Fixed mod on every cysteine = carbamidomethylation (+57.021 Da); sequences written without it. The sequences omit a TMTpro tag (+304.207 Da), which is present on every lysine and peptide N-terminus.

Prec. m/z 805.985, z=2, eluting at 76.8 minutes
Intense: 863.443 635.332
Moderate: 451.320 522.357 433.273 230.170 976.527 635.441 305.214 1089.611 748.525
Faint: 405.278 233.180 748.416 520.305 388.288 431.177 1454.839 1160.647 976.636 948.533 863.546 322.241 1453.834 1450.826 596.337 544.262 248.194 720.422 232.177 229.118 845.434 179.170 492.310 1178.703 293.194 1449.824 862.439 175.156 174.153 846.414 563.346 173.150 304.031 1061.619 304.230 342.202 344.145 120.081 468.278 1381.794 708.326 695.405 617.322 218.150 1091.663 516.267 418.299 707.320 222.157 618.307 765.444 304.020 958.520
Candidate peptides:
1. QSDLDILAK: 99%
Formula: C59[13C]14H125N13[15N]4O22 | Monoisotopic mass: 1609.9536 Da | Cleavages seen: 8 of 8 | Organism: Rattus norvegicus | Measured neutral mass: 1609.955 Da | Residues whose order the peaks leave open: none
Interpreted peaks: 229.118 internal DL, 305.214 intact tag, 342.202 internal LDI, 344.145 internal DLD, 405.278 a1, 431.177 internal SDLD, 433.273 b1, 451.320 y1, 492.310 a2, 520.305 b2, 522.357 y2, 617.322 b3-H2O, 618.307 b3-NH3, 635.332 b3, 635.441 y3, 720.422 a4, 748.416 b4, 748.525 y4, 845.434 b5-H2O, 846.414 b5-NH3, 863.443 b5, 863.546 y5, 948.533 a6, 958.520 b6-H2O, 976.527 b6, 976.636 y6, 1061.619 a7, 1089.611 b7, 1091.663 y7, 1160.647 b8, 1178.703 y8

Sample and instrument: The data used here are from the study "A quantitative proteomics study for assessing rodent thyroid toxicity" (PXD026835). Organism of origin: Rattus norvegicus. Conditions of this sample: strain: Wistar (RjHan:WI), male; material: liver; fraction: 1. The digesting enzyme was trypsin. Fragment spectra were generated by HCD and measured on Q Exactive HF.